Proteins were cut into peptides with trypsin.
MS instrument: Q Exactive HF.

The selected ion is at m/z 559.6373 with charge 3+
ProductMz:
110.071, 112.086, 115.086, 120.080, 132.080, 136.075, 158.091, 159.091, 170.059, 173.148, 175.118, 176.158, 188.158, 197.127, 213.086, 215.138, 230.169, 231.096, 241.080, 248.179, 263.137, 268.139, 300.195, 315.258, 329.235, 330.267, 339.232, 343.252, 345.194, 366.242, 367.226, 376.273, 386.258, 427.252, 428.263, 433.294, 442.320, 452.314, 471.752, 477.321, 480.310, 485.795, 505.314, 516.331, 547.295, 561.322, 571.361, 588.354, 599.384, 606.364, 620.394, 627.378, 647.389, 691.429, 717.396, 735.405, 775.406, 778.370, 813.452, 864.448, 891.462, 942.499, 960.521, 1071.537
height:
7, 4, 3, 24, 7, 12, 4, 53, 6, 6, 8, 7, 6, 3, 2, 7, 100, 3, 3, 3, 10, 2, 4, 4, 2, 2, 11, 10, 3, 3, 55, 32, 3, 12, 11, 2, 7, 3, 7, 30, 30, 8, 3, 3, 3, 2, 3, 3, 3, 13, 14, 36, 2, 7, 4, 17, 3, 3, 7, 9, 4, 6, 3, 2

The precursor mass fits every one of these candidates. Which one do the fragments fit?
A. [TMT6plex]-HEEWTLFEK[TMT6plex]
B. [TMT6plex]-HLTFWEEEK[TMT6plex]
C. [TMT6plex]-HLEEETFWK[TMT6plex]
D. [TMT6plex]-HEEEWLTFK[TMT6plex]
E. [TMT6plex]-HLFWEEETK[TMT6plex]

It is E, [TMT6plex]-HLFWEEETK[TMT6plex]. b and y ions matched to peaks: 3 for A, 4 for B, 3 for C, 2 for D and 12 for E.

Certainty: 99%
Annotated peaks: cleaved tag 230.169, b1 367.226, Imm-W 159.091, b3 627.378, y1 376.273, y2 477.321, b2 480.310, Imm-F 120.080, y4 735.405, y3 606.364, a1 339.232, y5 864.448, Imm-H 110.071, b4 813.452, b5^2+ 471.752, b5 942.499, y4-18 717.396, y3-18 588.354, a2 452.314, ET internal 231.096, a3 599.384, ET-18 internal 213.086, b6 1071.537